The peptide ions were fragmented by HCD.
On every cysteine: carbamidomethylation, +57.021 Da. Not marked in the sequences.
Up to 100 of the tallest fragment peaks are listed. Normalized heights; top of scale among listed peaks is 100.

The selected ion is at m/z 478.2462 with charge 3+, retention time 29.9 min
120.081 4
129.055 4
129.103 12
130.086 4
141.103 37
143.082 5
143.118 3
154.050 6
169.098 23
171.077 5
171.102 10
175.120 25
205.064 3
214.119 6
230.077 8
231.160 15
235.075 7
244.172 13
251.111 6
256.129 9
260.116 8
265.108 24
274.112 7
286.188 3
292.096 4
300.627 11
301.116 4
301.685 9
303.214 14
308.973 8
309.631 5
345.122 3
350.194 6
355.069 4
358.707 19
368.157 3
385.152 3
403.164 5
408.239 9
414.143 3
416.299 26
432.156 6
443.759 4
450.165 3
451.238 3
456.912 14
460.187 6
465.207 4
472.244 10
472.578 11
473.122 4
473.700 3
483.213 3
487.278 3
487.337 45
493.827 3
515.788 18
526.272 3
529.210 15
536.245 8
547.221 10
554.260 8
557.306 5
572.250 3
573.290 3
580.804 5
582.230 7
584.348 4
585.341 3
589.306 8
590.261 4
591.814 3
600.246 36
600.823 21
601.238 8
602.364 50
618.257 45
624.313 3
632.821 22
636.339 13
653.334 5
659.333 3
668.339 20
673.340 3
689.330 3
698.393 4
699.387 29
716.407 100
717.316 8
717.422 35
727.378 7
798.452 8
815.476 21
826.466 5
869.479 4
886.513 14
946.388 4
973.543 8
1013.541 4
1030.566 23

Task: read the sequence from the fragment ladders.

The precursor at m/z 478.2462, charge 3+, has a neutral mass of 1431.717 Da.

Beginning at water plus a proton (19.018), read the y ions from the C-terminus:
y1 175.120: +156.102 = R
y2 303.214: +128.094 = K
y3 416.299: +113.085 = L/I
y4 487.337: +71.038 = A
y5 602.364: +115.027 = D
y6 716.407: +114.043 = N
y7 815.476: +99.069 = V
y8 886.513: +71.037 = A
y9 973.543: +87.030 = S
y10 1030.566: +57.023 = G
End of the y ladder to MH+: 402.16 = a stretch of undetermined residues

b series, read from the N-terminus, beginning at a proton (1.007):
b2 169.098: +168.091 = a gap that could be A + P
b3 256.129: +87.031 = S
b4 403.164: +147.035 = M(+15.99)
b5 460.187: +57.023 = G
b6 547.221: +87.034 = S
b7 618.257: +71.036 = A
b 946.388: +328.131 = a stretch of undetermined residues

Reading, N- to C-terminus: [168.091]SM(ox)GSAVNDALKR (unresolved stretches are given as masses). Read L as L or I.

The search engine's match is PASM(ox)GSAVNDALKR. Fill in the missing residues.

168.091 = PA (calculated 168.090)
The peptide's calculated mass is 1431.714 Da.

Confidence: 0.99
Explained peaks:
a2	141.103
b2	169.098
y1	175.120
internal M(ox)G	205.064
internal VN	214.119
internal ND	230.077
internal SM(ox)	235.075
y4 2+	244.172
b3	256.129
y2-NH3	286.188
internal SM(ox)G	292.096
internal NDA	301.116
y5 2+	301.685
y2	303.214
y6-NH3 2+	350.194
y6 2+	358.707
b4-H2O	385.152
b4	403.164
y7 2+	408.239
y3	416.299
y8 2+	443.759
precursor-CH4SO 3+	456.912
b5	460.187
precursor-H2O 3+	472.244
precursor-H2O 3+ M+1	472.578
y9 2+	487.278
y4	487.337
y10 2+	515.788
b6-H2O	529.210
b6	547.221
b7-CH4SO	554.260
y11-CH4SO 2+	557.306
y5-H2O	584.348
y5-NH3	585.341
y11 2+	589.306
a7	590.261
b7-H2O	600.246
y12-CH4SO 2+	600.823
y5	602.364
b7	618.257
y12-NH3 2+	624.313
y12 2+	632.821
y13-CH4SO 2+	636.339
y13-H2O 2+	659.333
y13 2+	668.339
y6-H2O	698.393
y6-NH3	699.387
y6	716.407
y7-NH3	798.452
y7	815.476
y8-NH3	869.479
y8	886.513
b10	946.388
y9	973.543
y10-NH3	1013.541
y10	1030.566